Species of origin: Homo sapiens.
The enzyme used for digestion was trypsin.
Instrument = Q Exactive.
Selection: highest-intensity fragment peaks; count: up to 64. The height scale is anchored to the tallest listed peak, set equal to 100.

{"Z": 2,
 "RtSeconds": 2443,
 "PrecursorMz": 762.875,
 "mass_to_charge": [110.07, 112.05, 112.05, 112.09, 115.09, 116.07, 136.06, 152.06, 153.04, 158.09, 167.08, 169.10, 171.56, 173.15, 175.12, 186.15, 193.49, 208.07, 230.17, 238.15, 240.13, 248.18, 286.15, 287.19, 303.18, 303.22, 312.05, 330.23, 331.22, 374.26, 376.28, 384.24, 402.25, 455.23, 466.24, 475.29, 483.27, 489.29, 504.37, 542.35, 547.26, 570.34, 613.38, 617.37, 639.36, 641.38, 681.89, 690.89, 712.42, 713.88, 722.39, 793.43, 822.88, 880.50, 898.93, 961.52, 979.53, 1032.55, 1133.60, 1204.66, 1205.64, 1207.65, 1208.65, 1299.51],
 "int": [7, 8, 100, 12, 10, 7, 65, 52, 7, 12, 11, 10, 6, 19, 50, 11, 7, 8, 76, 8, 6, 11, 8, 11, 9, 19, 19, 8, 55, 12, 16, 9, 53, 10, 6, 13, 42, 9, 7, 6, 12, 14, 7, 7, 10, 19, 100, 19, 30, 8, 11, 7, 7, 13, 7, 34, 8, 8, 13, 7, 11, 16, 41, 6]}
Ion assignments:
* 175.12 = y1 +R
* 303.18 = y2 +Q
* 547.26 = y4 +PM(+15.99)
* 331.22 = b1 +(+229.16)-T
* 402.25 = b2 +A
* 570.34 = b4 +PA
* 641.38 = b5 +A
* 712.42 = b6 +A
* 158.09 = y1-17
* 286.15 = y2-17
* 483.27 = y4-64
* 384.24 = b2-18
* 880.50 = b8-98
* 303.22 = a1
* 374.26 = a2
* 542.35 = a4
* 613.38 = a5
* 713.88 = parent-98(2+)
* 240.13 = int APA
* 112.09 = imm R-17
* 230.17 = cleaved tag
ID: (+229.16)-TAPAAAVS(+79.97)PM(+15.99)QR
P(correct): 0.99
Next best: none in contention
Modifications: a TMT 6/10/11-plex tag on the N-terminus, phosphorylation on S8 and oxidation on M10 | Calculated monoisotopic mass: 1523.7370 Da | Matched intensity: 38% | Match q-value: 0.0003 | Protein match: Cytospin-B (SPECC1, Q5M775) | Order not fixed by the main ion series: P3-A4, V7-S8, P9-M10